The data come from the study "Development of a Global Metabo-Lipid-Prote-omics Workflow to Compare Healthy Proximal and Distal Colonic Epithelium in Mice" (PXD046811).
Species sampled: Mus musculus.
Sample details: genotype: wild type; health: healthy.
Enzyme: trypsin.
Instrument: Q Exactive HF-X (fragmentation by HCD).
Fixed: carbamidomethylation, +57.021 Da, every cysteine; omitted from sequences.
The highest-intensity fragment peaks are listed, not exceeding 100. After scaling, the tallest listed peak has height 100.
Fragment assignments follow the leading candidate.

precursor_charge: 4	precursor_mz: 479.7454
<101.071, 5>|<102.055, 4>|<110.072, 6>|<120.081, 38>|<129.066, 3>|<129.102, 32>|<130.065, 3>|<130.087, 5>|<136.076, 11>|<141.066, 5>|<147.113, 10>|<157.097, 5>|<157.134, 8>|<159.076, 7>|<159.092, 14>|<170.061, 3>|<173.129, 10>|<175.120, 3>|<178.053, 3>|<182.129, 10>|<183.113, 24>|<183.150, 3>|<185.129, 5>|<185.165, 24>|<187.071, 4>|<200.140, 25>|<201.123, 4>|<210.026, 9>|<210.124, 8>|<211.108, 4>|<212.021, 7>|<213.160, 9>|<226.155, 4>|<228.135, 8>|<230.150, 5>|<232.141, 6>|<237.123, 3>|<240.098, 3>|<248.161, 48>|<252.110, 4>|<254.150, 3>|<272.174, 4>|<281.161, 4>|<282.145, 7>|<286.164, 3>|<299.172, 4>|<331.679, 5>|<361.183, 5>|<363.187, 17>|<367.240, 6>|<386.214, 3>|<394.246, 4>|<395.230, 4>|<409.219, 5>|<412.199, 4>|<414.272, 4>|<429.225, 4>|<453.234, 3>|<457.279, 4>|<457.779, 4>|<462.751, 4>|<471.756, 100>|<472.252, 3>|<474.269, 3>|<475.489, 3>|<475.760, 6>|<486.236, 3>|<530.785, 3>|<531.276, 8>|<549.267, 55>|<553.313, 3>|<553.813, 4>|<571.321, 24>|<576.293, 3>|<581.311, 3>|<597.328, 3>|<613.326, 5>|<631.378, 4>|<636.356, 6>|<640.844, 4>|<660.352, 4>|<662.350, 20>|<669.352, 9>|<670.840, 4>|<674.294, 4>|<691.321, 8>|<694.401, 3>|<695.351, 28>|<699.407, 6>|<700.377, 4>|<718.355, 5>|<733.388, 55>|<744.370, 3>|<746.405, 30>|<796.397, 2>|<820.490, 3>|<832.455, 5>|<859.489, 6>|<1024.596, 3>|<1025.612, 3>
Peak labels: 175.120 [y1]; 232.141 [y2]; 361.183 [y3]; 474.269 [y4]; 571.321 [y5]; 286.164 [y5++]; 699.407 [y6]; 475.760 [y8++]; 613.326 [y10++]; 409.219 [y10+++]; 670.840 [y11++]; 744.370 [y12++]; 429.225 [b3]; 576.293 [b4]; 691.321 [b5]; 553.313 [y5-H2O]; 530.785 [y9-H2O++]; 531.276 [y9-NH3++]; 412.199 [b3-NH3]; 674.294 [b5-NH3]; 475.489 [precursor-NH3++++]; 101.071 [immonium Q]; 102.055 [immonium E]; 110.072 [immonium H]; 120.081 [immonium F]; 159.092 [immonium W]
Candidate sequences:
- KWNFDFQNHKPLEGR	99%
Mods: none
Precursor error: +1.9 ppm
Explained intensity: 19%
Cleavages seen: 10 of 14
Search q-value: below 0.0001
Species: Mus musculus
Observed mass: 1914.952 Da
Order taken from the database: K1-N3, F6-Q7, N8-H9